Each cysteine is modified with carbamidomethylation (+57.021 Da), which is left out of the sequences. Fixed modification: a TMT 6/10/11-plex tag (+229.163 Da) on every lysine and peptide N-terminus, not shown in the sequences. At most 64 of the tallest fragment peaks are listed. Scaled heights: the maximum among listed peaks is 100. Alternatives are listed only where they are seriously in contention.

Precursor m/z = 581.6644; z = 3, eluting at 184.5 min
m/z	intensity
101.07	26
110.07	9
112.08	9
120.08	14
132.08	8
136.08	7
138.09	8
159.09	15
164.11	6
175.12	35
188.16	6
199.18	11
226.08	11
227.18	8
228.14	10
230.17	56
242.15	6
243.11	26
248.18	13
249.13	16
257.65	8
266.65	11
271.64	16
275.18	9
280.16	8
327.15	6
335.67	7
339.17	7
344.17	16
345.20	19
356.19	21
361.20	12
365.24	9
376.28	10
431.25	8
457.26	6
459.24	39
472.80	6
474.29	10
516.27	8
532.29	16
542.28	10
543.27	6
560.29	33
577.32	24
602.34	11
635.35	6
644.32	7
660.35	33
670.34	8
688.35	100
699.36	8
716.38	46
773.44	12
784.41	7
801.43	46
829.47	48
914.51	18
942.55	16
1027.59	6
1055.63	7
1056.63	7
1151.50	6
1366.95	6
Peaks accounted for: 175.12: y1 +R, 361.20: y2 +W, 474.29: y3 +L, 602.34: y4 +Q, 716.38: y5 +N, 829.47: y6 +I, 942.55: y7 +L, 1055.63: y8 +L, 345.20: b1 +D, 459.24: b2 +N, 560.29: b3 +T, 688.35: b4 +Q, 801.43: b5 +L, 914.51: b6 +L, 1027.59: b7 +I, 344.17: y2-NH3, 457.26: y3-NH3, 699.36: y5-NH3, 542.28: b3-H2O, 670.34: b4-H2O, 431.25: a2, 532.29: a3, 660.35: a4, 199.18: internal LL-CO, 227.18: internal LL, 228.14: internal IN, 242.15: internal QL, 243.11: internal NQ, 356.19: internal INQ, 101.07: imm. Q, 159.09: imm. W, 230.17: intact tag, 1056.63: y8 isotope
Best match: DNTQLLINQLWR
Conf.: 99%
Elemental formula: C75[13C]4H128N21[15N]O22; Bond coverage: 11 of 11; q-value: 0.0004; Species: Mus musculus

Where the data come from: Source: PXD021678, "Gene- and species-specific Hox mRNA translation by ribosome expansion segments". Sample: Mus musculus. Conditions of this sample: strain: C3H/10T1/2; material: cell lysate; extract: 4xS1m aptamer RNA pulldown, RNase A eluate. The protease used was trypsin. Data were collected with HCD fragmentation on LTQ Orbitrap Elite.